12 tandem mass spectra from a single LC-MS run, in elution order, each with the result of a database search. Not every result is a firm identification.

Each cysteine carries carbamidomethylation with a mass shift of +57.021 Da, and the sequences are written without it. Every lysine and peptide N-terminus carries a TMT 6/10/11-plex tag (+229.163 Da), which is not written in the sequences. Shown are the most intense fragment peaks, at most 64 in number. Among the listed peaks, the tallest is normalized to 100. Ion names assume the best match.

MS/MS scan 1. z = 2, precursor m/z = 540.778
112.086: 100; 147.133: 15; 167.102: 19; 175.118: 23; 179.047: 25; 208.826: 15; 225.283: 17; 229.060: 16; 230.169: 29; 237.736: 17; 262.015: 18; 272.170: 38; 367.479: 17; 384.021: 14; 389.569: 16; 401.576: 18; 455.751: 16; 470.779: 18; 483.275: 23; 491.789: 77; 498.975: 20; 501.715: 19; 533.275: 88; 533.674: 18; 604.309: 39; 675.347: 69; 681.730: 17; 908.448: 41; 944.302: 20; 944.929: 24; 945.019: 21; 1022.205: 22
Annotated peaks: no ion series assigned
Proposed peptide: no confident match

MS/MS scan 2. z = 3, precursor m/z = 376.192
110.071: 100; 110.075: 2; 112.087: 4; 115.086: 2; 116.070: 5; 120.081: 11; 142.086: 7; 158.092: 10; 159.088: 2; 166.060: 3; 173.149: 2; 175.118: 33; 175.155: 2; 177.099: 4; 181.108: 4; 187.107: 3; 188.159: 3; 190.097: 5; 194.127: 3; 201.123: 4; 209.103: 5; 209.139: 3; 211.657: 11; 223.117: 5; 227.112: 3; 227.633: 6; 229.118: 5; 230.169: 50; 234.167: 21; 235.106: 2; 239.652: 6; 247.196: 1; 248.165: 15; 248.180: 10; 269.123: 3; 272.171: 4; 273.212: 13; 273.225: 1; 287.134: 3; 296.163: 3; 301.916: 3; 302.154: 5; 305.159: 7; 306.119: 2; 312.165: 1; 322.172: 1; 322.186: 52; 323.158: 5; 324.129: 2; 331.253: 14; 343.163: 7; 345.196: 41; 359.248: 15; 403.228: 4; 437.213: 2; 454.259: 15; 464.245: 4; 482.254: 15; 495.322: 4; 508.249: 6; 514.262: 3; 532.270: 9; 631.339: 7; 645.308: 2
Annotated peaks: 110.071 -> imm H | 112.087 -> imm R-NH3 | 120.081 -> imm F | 158.092 -> y(1)-NH3 | 175.118 -> y(1) | 181.108 -> int. HA-CO | 209.103 -> int. HA | 230.169 -> cleaved tag | 305.159 -> y(2)-NH3 | 322.186 -> y(2) | 323.158 -> y(5) 2+ | 324.129 -> int. HAD | 345.196 -> b(1) | 437.213 -> y(3) | 454.259 -> a(2) | 464.245 -> b(2)-H2O | 482.254 -> b(2) | 508.249 -> y(4) | 645.308 -> y(5)
Proposed peptide: DHHADFR
Confidence: good
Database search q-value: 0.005
Order not shown by the fragments: none

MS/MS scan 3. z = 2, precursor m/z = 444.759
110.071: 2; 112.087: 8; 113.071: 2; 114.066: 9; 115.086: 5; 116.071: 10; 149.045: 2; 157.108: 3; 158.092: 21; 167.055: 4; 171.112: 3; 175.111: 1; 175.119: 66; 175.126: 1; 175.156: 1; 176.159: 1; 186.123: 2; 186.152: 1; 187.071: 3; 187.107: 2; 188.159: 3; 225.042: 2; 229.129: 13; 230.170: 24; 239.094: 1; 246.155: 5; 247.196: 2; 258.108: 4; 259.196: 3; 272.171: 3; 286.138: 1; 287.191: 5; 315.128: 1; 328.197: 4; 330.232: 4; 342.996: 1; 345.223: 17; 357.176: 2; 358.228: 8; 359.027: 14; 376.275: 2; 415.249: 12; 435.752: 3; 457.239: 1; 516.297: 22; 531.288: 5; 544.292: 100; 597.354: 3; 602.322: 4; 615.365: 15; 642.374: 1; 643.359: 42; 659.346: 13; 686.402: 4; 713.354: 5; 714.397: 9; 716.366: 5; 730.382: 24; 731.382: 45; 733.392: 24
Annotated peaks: 112.087 -> imm R-NH3 | 157.108 -> y(1)-H2O | 158.092 -> y(1)-NH3 | 171.112 -> int. VA | 175.119 -> y(1) | 187.071 -> int. GE | 229.129 -> y(2)-NH3 | 230.170 -> cleaved tag | 246.155 -> y(2) | 258.108 -> int. AGE | 259.196 -> a(1) | 286.138 -> int. GEV | 287.191 -> b(1) | 328.197 -> y(3)-NH3 | 330.232 -> a(2) | 345.223 -> y(3) | 357.176 -> int. AGEV | 358.228 -> b(2) | 415.249 -> b(3) | 435.752 -> prec-H2O 2+ | 457.239 -> y(4)-NH3 | 516.297 -> a(4) | 531.288 -> y(5) | 544.292 -> b(4) | 602.322 -> y(6) | 615.365 -> a(5) | 643.359 -> b(5) | 686.402 -> a(6) | 714.397 -> b(6)
Proposed peptide: GAGEVAR
Confidence: good
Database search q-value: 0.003
Order not shown by the fragments: none

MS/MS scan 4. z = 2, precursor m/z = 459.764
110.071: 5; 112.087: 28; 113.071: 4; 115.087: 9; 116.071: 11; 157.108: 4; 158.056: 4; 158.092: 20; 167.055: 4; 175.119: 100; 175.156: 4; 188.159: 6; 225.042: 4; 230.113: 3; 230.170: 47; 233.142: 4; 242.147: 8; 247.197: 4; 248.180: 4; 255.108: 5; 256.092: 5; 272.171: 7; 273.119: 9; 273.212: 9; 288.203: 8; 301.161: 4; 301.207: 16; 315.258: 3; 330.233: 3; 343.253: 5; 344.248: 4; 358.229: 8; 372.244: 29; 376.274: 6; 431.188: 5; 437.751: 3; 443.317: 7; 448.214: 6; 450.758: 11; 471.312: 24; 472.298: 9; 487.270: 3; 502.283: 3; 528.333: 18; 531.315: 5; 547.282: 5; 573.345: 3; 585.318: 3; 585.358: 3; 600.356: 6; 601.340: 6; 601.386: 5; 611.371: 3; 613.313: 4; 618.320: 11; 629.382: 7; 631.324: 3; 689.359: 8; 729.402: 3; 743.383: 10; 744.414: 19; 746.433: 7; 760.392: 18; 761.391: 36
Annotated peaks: 112.087 -> imm R-NH3 | 157.108 -> y(1)-H2O | 158.092 -> y(1)-NH3 | 175.119 -> y(1) | 230.170 -> cleaved tag | 273.119 -> y(2)-NH3 | 273.212 -> a(1) | 301.207 -> b(1) | 344.248 -> a(2) | 372.244 -> b(2) | 431.188 -> y(4)-NH3 | 443.317 -> a(3) | 448.214 -> y(4) | 450.758 -> prec-H2O 2+ | 471.312 -> b(3) | 528.333 -> b(4) | 547.282 -> y(5) | 601.386 -> a(5) | 611.371 -> b(5)-H2O | 618.320 -> y(6) | 629.382 -> b(5) | 744.414 -> b(6)
Proposed peptide: AAVGTDR
Confidence: good
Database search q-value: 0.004
Order not shown by the fragments: none

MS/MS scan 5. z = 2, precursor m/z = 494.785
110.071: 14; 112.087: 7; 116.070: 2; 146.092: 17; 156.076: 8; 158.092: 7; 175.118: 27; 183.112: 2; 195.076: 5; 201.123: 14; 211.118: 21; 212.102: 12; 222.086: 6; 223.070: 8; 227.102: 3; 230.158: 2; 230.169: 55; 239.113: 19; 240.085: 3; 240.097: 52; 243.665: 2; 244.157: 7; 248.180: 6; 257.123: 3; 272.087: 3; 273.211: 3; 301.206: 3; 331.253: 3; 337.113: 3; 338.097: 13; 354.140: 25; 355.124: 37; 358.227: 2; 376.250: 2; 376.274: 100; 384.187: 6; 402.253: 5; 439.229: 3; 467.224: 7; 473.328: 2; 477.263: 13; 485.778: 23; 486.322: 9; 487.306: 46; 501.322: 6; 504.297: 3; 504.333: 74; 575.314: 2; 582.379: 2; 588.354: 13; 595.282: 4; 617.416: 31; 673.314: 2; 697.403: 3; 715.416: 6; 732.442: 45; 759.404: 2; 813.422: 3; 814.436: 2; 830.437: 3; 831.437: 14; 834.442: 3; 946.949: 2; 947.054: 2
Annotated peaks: 112.087 -> imm R-NH3 | 158.092 -> y(1)-NH3 | 175.118 -> y(1) | 230.169 -> cleaved tag | 273.211 -> a(1) | 301.206 -> b(1) | 384.187 -> y(3)-NH3 | 402.253 -> b(2) | 473.328 -> a(3) | 485.778 -> prec-H2O 2+ | 501.322 -> b(3) | 588.354 -> b(4)
Proposed peptide: ATVSPER
Confidence: tentative

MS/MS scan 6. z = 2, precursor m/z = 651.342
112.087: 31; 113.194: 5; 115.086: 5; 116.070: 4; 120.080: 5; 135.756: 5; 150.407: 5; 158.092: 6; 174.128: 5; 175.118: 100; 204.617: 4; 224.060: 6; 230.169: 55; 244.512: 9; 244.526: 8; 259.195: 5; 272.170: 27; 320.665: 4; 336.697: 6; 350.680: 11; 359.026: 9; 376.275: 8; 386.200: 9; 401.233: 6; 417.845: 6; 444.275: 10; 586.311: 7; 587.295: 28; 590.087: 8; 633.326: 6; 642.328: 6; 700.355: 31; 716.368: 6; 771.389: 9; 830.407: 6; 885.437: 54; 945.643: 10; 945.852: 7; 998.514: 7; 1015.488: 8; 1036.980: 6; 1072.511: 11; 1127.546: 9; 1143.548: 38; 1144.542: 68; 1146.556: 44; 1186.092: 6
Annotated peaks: 112.087 -> imm R-NH3 | 158.092 -> y(1)-NH3 | 175.118 -> y(1) | 230.169 -> cleaved tag | 259.195 -> a(1) | 401.233 -> b(3) | 586.311 -> b(6) | 642.328 -> prec-H2O 2+ | 700.355 -> b(8) | 716.368 -> y(8) | 771.389 -> b(9) | 830.407 -> y(10) | 885.437 -> b(11) | 998.514 -> b(12) | 1015.488 -> y(13) | 1127.546 -> b(13)
Proposed peptide: GGGAGGGGAGGLER
Confidence: good
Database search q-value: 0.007
Order not shown by the fragments: none

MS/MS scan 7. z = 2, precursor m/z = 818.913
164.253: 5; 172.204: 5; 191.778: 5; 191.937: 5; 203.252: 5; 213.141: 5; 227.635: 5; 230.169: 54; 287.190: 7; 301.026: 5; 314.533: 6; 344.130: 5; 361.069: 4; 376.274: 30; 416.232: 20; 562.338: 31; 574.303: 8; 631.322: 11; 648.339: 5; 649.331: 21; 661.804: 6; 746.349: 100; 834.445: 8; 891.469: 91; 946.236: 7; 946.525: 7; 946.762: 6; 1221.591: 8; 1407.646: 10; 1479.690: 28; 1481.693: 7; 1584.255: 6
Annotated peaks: 230.169 -> cleaved tag | 287.190 -> b(1) | 376.274 -> y(1) | 416.232 -> b(2) | 562.338 -> y(3) | 574.303 -> b(4) | 631.322 -> b(5) | 746.349 -> b(6) | 834.445 -> y(6) | 891.469 -> y(7) | 1221.591 -> y(11)
Proposed peptide: GEGTGDGSGQGEK
Confidence: firm
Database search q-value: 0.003
Order not shown by the fragments: G3-T4, S8-Q10, G11-E12

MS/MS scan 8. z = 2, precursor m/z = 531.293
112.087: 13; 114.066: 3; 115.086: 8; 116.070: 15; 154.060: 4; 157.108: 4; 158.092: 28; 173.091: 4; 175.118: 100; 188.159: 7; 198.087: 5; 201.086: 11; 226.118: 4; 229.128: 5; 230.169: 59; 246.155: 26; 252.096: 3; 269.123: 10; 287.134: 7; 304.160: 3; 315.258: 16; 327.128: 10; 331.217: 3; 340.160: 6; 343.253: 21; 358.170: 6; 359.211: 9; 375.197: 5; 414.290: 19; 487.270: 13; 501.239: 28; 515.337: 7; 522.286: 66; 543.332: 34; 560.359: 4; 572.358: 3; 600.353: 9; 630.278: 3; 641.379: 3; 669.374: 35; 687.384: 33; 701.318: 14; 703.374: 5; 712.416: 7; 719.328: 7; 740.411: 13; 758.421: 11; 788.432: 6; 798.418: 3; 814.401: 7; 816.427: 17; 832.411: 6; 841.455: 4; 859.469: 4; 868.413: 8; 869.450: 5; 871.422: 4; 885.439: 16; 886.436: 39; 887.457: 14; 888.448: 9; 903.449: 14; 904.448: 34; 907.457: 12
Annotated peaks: 112.087 -> imm R-NH3 | 157.108 -> y(1)-H2O | 158.092 -> y(1)-NH3 | 173.091 -> int. EA-CO | 175.118 -> y(1) | 201.086 -> int. EA | 229.128 -> y(2)-NH3 | 230.169 -> cleaved tag | 246.155 -> y(2) | 331.217 -> a(1) | 358.170 -> y(3)-NH3 | 359.211 -> b(1) | 375.197 -> y(3) | 487.270 -> b(2) | 522.286 -> prec-H2O 2+ | 572.358 -> a(3) | 600.353 -> b(3) | 669.374 -> b(4)-H2O | 687.384 -> b(4) | 703.374 -> y(6) | 788.432 -> a(5) | 798.418 -> b(5)-H2O | 816.427 -> b(5) | 859.469 -> a(6) | 869.450 -> b(6)-H2O | 887.457 -> b(6)
Proposed peptide: EQLSEAR
Confidence: good
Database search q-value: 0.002
Order not shown by the fragments: none

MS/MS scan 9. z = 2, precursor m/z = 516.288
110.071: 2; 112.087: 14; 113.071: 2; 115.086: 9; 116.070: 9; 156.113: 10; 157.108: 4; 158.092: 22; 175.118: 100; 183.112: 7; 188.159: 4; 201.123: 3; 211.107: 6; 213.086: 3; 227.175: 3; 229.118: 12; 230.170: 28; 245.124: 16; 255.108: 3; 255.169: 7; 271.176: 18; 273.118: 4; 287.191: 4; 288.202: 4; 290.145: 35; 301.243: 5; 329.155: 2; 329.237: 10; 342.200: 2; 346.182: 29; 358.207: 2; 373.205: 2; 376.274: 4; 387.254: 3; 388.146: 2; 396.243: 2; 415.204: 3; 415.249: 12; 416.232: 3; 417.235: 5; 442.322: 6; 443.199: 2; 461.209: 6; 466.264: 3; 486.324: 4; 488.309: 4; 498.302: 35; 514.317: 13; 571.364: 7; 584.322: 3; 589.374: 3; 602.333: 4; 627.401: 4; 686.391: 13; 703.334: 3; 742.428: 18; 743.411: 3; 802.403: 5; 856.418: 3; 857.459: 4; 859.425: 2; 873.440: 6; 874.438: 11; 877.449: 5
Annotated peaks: 112.087 -> imm R-NH3 | 157.108 -> y(1)-H2O | 158.092 -> y(1)-NH3 | 175.118 -> y(1) | 230.170 -> cleaved tag | 273.118 -> y(2)-NH3 | 287.191 -> b(1) | 290.145 -> y(2) | 387.254 -> a(2) | 388.146 -> y(3)-NH3 | 415.249 -> b(2) | 486.324 -> a(3) | 514.317 -> b(3) | 627.401 -> b(4) | 742.428 -> b(5) | 857.459 -> b(6)
Proposed peptide: GQVLDDR
Confidence: fair

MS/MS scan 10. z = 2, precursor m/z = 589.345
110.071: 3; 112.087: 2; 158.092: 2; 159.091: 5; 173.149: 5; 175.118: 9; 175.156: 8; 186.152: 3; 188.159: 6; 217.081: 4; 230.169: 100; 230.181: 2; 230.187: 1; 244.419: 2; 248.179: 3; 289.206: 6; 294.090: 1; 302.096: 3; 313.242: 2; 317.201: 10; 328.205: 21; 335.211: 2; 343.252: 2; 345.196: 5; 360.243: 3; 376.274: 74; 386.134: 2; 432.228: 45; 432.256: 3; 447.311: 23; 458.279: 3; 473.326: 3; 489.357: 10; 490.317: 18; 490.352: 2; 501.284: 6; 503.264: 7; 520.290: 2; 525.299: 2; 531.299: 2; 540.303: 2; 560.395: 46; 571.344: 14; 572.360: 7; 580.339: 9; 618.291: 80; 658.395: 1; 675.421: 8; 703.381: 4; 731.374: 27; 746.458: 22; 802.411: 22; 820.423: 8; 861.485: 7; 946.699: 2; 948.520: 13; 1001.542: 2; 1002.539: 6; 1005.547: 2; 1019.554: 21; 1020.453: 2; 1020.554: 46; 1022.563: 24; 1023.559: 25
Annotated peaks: 230.169 -> cleaved tag | 289.206 -> a(1) | 302.096 -> int. DAD | 317.201 -> b(1) | 376.274 -> y(1) | 432.228 -> b(2) | 447.311 -> y(2) | 503.264 -> b(3) | 560.395 -> y(3) | 580.339 -> prec-H2O 2+ | 618.291 -> b(4) | 658.395 -> y(4)-NH3 | 675.421 -> y(4) | 703.381 -> a(5) | 731.374 -> b(5) | 746.458 -> y(5) | 802.411 -> b(6) | 861.485 -> y(6)
Proposed peptide: SDADLAK
Confidence: good
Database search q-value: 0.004
Order not shown by the fragments: none

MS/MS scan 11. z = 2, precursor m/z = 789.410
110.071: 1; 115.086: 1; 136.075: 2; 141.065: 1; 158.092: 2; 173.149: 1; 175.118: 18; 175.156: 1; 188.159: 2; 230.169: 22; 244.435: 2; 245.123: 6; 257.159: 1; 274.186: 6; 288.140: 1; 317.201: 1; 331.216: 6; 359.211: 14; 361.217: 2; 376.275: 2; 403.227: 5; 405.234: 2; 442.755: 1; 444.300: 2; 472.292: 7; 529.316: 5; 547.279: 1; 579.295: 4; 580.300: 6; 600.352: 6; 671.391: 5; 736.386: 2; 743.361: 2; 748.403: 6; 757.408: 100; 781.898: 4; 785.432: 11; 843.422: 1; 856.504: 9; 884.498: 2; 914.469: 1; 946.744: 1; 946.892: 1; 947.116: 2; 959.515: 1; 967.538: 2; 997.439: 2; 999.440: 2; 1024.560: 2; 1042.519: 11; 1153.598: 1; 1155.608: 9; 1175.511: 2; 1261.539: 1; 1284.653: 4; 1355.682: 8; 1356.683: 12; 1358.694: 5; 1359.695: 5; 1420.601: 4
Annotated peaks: 158.092 -> y(1)-NH3 | 175.118 -> y(1) | 230.169 -> cleaved tag | 245.123 -> y(2)-NH3 | 331.216 -> a(1) | 359.211 -> b(1) | 361.217 -> y(3) | 444.300 -> a(2) | 472.292 -> b(2) | 529.316 -> b(3) | 547.279 -> y(5) | 600.352 -> b(4) | 671.391 -> b(5) | 757.408 -> prec-CH4SO 2+ | 785.432 -> b(6) | 843.422 -> y(8)-CH4SO | 856.504 -> a(7) | 884.498 -> b(7) | 914.469 -> y(9)-CH4SO | 967.538 -> b(8)-CH4SO | 1024.560 -> b(9)-CH4SO | 1042.519 -> y(11)-CH4SO | 1153.598 -> b(10)-CH4SO | 1155.608 -> y(12)-CH4SO
Proposed peptide: ELGAANVM[Oxidation]GEVSR
Confidence: good
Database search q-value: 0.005
Order not shown by the fragments: G9-E10, V11-S12

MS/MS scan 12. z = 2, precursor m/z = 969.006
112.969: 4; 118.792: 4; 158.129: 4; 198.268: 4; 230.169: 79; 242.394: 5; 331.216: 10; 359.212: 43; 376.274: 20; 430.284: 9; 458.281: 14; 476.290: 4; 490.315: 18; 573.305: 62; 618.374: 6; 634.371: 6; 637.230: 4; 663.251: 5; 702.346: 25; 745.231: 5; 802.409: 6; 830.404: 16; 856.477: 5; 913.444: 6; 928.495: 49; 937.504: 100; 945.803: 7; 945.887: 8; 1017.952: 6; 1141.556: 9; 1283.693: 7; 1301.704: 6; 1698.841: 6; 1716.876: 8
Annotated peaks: no ion series assigned
Proposed peptide: no peptide assigned

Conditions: Sample organism: Chlamydomonas reinhardtii. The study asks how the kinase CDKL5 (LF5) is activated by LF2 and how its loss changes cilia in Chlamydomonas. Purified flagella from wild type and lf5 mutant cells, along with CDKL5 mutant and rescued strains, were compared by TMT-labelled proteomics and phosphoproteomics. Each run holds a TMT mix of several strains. Experimental condition: method: TMT 6-plex, Q Exactive Plus. Enzyme: trypsin. Frag. method: HCD.